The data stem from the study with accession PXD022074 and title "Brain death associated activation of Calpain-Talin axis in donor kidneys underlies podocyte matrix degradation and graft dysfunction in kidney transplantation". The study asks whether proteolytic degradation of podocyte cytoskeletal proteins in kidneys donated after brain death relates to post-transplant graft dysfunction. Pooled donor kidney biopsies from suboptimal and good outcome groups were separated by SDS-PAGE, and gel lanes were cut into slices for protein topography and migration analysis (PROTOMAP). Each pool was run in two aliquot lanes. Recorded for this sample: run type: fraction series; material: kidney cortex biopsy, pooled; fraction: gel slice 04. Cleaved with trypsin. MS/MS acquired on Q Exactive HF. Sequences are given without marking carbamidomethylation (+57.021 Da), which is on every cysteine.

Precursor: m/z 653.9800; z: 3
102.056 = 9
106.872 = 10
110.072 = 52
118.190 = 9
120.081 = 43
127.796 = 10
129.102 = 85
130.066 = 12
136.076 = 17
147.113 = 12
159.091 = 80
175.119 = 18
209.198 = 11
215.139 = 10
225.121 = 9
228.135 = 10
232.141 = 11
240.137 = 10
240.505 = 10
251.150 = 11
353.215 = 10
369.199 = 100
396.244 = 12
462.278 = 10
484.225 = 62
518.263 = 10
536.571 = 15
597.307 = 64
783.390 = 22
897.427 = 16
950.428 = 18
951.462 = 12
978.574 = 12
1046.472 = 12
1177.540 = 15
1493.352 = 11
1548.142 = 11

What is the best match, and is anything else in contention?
{"[Gln->pyro-Glu]-QKLHTDDELNWLDHGR": 0.99}

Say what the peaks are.
y1+ 175.12
y2+ 232.14
y3+ 369.20
y4+ 484.23
y5+ 597.31
y6+ 783.39
y7+ 897.43
b2+ 240.14
b3+ 353.22
b8+ 950.43
b10+ 1177.54
b9-NH3+ 1046.47
int LN 228.14
int LH 251.15
E immonium 102.06
H immonium 110.07
W immonium 159.09

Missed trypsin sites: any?
Cleavage was missed after K2, for a total of 1.

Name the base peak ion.
Ion: y3+. m/z: 369.199. Corresponds to the last 3 residues (HGR), charge 1+.